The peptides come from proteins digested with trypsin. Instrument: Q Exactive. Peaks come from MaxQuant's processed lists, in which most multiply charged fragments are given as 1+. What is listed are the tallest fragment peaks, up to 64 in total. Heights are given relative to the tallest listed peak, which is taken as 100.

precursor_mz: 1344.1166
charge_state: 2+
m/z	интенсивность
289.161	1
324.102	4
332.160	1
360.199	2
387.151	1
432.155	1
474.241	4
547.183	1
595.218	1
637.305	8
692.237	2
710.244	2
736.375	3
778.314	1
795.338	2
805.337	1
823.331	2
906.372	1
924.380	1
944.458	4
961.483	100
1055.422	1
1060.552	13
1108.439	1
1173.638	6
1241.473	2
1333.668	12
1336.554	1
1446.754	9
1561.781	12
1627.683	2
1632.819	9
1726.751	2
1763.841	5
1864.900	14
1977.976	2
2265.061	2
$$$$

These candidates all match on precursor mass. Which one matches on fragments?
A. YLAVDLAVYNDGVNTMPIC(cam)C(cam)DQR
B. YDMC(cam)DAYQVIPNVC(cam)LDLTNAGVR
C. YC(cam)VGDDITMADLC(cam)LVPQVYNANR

Option C: YC(cam)VGDDITMADLC(cam)LVPQVYNANR.

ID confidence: 99%
Annotation: y2+ at 289.16 | y3+ at 360.20 | y4+ at 474.24 | y5+ at 637.31 | y6+ at 736.38 | y8+ at 961.48 | y9+ at 1060.55 | y10+ at 1173.64 | y11+ at 1333.67 | y12+ at 1446.75 | y13+ at 1561.78 | y14+ at 1632.82 | y15+ at 1763.84 | y16+ at 1864.90 | y17+ at 1977.98 | y20+ at 2265.06 | b2+ at 324.10 | b5+ at 595.22 | b6+ at 710.24 | b7+ at 823.33 | b8+ at 924.38 | b9+ at 1055.42 | b11+ at 1241.47 | b14+ at 1627.68 | b15+ at 1726.75 | y8-NH3+ at 944.46 | b6-H2O+ at 692.24 | b8-H2O+ at 906.37 | b10-H2O+ at 1108.44 | b12-H2O+ at 1336.55 | a7+ at 795.34 | internal VGDD at 387.15 | internal C(cam)VGD at 432.16